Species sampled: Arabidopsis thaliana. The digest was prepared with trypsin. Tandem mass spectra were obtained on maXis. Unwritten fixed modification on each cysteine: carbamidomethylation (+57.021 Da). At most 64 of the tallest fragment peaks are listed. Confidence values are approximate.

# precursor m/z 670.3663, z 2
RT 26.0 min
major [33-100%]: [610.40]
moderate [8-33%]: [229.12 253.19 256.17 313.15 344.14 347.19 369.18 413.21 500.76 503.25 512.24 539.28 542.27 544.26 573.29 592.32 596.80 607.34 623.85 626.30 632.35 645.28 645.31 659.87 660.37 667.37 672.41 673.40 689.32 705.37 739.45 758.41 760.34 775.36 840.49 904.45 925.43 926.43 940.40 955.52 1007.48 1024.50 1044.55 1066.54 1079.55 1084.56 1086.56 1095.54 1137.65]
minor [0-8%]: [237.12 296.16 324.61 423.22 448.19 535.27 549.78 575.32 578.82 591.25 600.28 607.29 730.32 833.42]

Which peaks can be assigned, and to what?
b3 at 256.17; internal VED at 344.14; y10++ at 592.32; y5 at 610.40; b7 at 730.32; y6 at 739.45; y7 at 840.49; y8 at 955.52; y9-H2O at 1066.54; y9 at 1084.56

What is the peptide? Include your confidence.
GVVEDTEPPLKR
Assignment confidence: very high, 99%

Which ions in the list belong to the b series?
b3 and b7.

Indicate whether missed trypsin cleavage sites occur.
Number missed: 1, directly after K11.

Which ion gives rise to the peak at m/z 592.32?
The annotation at m/z 592.32 is y10++, which stands for the last 10 residues (VEDTEPPLKR), charge 2+.